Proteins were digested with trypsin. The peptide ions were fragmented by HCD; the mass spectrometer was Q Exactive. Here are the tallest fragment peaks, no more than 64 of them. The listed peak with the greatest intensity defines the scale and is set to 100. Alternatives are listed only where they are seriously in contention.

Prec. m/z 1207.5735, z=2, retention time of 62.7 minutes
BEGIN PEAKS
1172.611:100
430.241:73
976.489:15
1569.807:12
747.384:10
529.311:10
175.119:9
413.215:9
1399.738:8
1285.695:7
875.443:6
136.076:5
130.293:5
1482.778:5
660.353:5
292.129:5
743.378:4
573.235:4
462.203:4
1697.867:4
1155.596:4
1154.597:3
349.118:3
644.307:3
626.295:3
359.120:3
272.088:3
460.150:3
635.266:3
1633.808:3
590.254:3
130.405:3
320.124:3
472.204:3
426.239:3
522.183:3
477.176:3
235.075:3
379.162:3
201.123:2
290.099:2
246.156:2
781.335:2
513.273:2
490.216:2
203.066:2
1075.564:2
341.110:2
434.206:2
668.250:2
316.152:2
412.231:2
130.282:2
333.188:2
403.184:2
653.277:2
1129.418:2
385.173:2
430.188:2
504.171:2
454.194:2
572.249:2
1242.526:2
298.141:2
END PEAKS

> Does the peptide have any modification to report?
Yes. Reportable: oxidation on M9.

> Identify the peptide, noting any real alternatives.
LSDSSYQSM[Oxidation]NIPVTQSMVPSAR, probability 99%

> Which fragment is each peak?
175.12 [y1+]; 246.16 [y2+]; 333.19 [y3+]; 430.24 [y4+]; 529.31 [y5+]; 660.35 [y6+]; 747.38 [y7+]; 875.44 [y8+]; 976.49 [y9+]; 1075.56 [y10+]; 1172.61 [y11+]; 1285.70 [y12+]; 1399.74 [y13+]; 1633.81 [y15+]; 201.12 [b2+]; 316.15 [b3+]; 403.18 [b4+]; 490.22 [b5+]; 653.28 [b6+]; 781.34 [b7+]; 1242.53 [b11+]; 412.23 [y4-H2O+]; 413.22 [y4-NH3+]; 1154.60 [y11-H2O+]; 1482.78 [y14-CH4SO+]; 1569.81 [y15-CH4SO+]; 1697.87 [y16-CH4SO+]; 298.14 [b3-H2O+]; 385.17 [b4-H2O+]; 472.20 [b5-H2O+]; 635.27 [b6-H2O+]; 203.07 [internal SD]; 235.08 [internal SM[Oxidation]]; 272.09 [internal SDS-H2O]; 290.10 [internal SDS]; 292.13 [internal YQ]; 349.12 [internal SM[Oxidation]N]; 379.16 [internal SYQ]; 462.20 [internal SM[Oxidation]NI]; 477.18 [internal QSM[Oxidation]N]; 644.31 [internal PVTQSM]; 136.08 [immonium Y]; 1155.60 [y11-H2O+ iso1]

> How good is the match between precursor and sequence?
That is an error of +2.9 ppm, since the calculated m/z is 1207.5700.

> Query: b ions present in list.
b2, b3, b4, b5, b6, b7 and b11.

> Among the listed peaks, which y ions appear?
y1, y2, y3, y4, y5, y6, y7, y8, y9, y10, y11, y12, y13 and y15.